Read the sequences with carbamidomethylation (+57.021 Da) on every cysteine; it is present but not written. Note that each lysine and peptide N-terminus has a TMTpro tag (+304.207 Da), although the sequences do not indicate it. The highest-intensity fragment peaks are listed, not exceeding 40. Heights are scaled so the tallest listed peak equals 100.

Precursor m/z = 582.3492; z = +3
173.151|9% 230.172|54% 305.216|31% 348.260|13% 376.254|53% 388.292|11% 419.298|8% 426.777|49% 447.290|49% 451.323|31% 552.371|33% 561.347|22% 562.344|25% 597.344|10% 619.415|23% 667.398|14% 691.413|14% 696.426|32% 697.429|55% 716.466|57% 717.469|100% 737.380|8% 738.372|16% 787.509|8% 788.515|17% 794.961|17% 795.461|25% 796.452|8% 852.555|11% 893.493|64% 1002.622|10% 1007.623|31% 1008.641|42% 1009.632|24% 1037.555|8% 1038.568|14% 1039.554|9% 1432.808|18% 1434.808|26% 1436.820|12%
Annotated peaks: cleaved tag at 305.216, b2++ at 426.777, y1 at 451.323, y2 at 552.371, b5++ at 597.344, y3 at 667.398, b2 at 852.555, y5 at 893.493
Top candidate: KDPEDTK
P(correct): 99%
Other contenders: -
Elemental formula: C58[13C]21H132N12[15N]6O24 | Mass error: +4.0 ppm | Share of listed intensity explained: 23% | Bonds covered: 4 of 6 | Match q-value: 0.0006 | Protein's organism: Mus musculus | Precursor neutral mass: 1744.026 Da | Order taken from the database: K1-D2, P3-E4

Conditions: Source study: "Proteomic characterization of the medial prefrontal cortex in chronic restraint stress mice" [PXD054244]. organism=Mus musculus. Conditions of this sample: material: medial prefrontal cortex. The proteins were cleaved with trypsin. The data come from Orbitrap Fusion Lumos.